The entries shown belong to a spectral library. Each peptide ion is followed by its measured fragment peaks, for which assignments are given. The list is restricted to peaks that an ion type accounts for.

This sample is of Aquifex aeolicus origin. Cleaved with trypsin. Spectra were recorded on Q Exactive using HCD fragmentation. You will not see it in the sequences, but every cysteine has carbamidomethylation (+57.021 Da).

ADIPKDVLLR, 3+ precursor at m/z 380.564
159.076	22	a2
175.119	26	y1
187.071	19	b2
226.155	27	internal PK
288.201	30	y2
341.179	11	internal PKD
372.242	10	y6++
401.286	25	y3
412.260	8	y7-NH3++
420.768	100	y7++
440.249	7	internal PKDV
477.307	9	y8++
500.355	26	y4
534.829	9	y9++
615.383	95	y5
743.482	38	y6
840.527	40	y7
How sure: secure, 99%

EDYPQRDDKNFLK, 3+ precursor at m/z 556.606
217.081	6	a2
227.067	16	b2-H2O
245.077	22	b2
260.197	8	y2
382.718	15	y6++
407.267	10	y3
420.897	27	y10+++
475.250	14	y11+++
550.602	23	p-H2O+++
582.312	12	y9++
621.828	7	y10-H2O++
630.839	100	y10++
712.370	22	y11++
769.884	11	y12++
886.370	8	b7-H2O
How sure: secure, 99%

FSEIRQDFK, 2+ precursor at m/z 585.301
207.113	17	a2
294.181	56	y2
346.143	6	b3-H2O
372.199	10	b6-H2O++
511.767	11	y8++
512.257	9	b8++
513.277	9	internal IRQD
806.457	11	y6
876.421	100	b7
935.488	11	y7
1005.506	7	y8-NH3
1022.540	20	y8
How sure: secure, 98%

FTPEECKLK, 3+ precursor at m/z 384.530
171.113	3	internal TP-CO
181.097	9	internal TP-H2O
199.108	35	internal TP
209.092	6	internal PE-H2O
221.128	84	a2
227.103	23	internal PE
242.187	3	y2-H2O
249.123	21	b2
260.197	10	y2
274.663	3	y4++
289.133	9	internal CK
290.082	4	internal EC
301.826	15	y7+++
356.146	7	internal PEE
388.290	4	y3
394.701	6	y6-H2O++
418.177	3	internal ECK
443.228	6	y7-H2O++
452.234	100	y7++
493.753	3	y8-H2O++
502.757	7	y8++
516.175	5	internal PEEC
531.261	5	internal ECKL
547.219	3	internal EECK
548.325	13	y4
644.275	10	internal PEECK
659.354	9	y5-H2O
677.365	35	y5
757.354	9	internal PEECKL
788.399	13	y6-H2O
789.392	4	y6-NH3
806.407	53	y6
903.463	3	y7
How sure: secure, 99%

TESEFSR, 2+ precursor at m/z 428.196
158.093	2	y1-NH3
175.119	7	y1
189.087	3	internal ES-CO
199.072	2	internal ES-H2O
203.103	56	a2
207.113	14	internal FS-CO
213.087	2	b2-H2O
217.082	5	internal ES
231.097	21	b2
235.108	5	internal FS
245.124	3	y2-NH3
262.152	6	y2
392.192	3	y3-NH3
409.219	18	y3
419.194	2	p-H2O++
520.254	3	y4-H2O
538.262	10	y4
607.281	4	y5-H2O
625.294	100	y5
736.326	6	y6-H2O
754.337	11	y6
How sure: secure, 99%